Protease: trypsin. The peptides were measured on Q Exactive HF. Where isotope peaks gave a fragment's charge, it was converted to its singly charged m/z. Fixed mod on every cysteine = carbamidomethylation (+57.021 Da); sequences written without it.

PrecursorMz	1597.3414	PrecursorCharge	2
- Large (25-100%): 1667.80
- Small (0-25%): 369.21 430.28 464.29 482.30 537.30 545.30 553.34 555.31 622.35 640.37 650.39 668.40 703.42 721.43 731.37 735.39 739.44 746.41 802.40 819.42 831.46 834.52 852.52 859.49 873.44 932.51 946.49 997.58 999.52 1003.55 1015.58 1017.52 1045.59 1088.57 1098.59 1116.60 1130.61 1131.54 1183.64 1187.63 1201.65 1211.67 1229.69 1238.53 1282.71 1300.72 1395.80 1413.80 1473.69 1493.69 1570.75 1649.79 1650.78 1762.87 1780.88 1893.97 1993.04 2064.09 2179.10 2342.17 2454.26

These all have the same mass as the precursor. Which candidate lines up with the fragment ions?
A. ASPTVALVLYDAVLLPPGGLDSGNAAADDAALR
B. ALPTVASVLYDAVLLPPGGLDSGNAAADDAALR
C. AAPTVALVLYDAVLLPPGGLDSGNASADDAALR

Answer: B
How many b and y ions match? 23 for A, 25 for B and 3 for C.

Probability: 0.99
Assignments: internal PTVA = 369.21 | y4 = 430.28 | b5-H2O = 464.29 | b5 = 482.30 | y5 = 545.30 | b6 = 553.34 | internal PTVASV = 555.31 | b7-H2O = 622.35 | b7 = 640.37 | b8-H2O = 721.43 | y7 = 731.37 | b8 = 739.44 | y8 = 802.40 | b9 = 852.52 | y9 = 873.44 | b10-H2O = 997.58 | b10 = 1015.58 | b11 = 1130.61 | y12 = 1131.54 | b12-H2O = 1183.64 | b12 = 1201.65 | b13-H2O = 1282.71 | b13 = 1300.72 | b14-H2O = 1395.80 | b14 = 1413.80 | y16 = 1473.69 | y17 = 1570.75 | y18-H2O = 1649.79 | y18-NH3 = 1650.78 | y18 = 1667.80 | y19-H2O = 1762.87 | y19 = 1780.88 | y20 = 1893.97 | y21 = 1993.04 | y22 = 2064.09 | y23 = 2179.10 | y24 = 2342.17